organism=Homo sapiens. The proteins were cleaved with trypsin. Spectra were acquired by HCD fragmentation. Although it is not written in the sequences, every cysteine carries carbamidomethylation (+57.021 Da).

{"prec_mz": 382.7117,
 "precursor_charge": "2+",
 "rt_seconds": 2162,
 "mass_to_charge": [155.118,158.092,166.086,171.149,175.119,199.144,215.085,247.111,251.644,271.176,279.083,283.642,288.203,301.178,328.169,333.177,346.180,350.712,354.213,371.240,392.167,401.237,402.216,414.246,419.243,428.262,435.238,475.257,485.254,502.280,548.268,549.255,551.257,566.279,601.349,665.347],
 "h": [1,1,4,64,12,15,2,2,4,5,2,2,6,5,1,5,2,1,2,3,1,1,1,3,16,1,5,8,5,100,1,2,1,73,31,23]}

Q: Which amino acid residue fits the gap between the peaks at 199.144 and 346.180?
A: The residue mass of methionine (M) with oxidation is 147.035, which matches the gap of 147.036.

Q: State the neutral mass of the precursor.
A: That works out to 763.409 Da: (m/z − 1.00728) × 2.

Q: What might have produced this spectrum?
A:
1. VVM(+15.99)MIR [confident]

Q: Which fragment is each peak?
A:
y1	175.119
y2	288.203
y3	419.243
y4	566.279
y4++	283.642
y5	665.347
y5++	333.177
b2	199.144
b3	346.180
y1-NH3	158.092
y2-NH3	271.176
y3-NH3	402.216
y4-CH4SO	502.280
y4-H2O	548.268
y4-NH3	549.255
y4-CH4SO++	251.644
y5-CH4SO	601.349
y5-CH4SO++	301.178
b3-H2O	328.169
a2	171.149
parent-CH4SO++	350.712
internal VM(+15.99)	247.111
internal M(+15.99)M	279.083
internal M(+15.99)MI	392.167

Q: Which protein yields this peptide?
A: Angiopoietin-related protein 2 (ANGPTL2, Q9UKU9), residues 481 to 486.

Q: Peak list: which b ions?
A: b2 and b3.

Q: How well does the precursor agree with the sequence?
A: Using the theoretical m/z of 382.7115, one obtains an error of +0.5 ppm.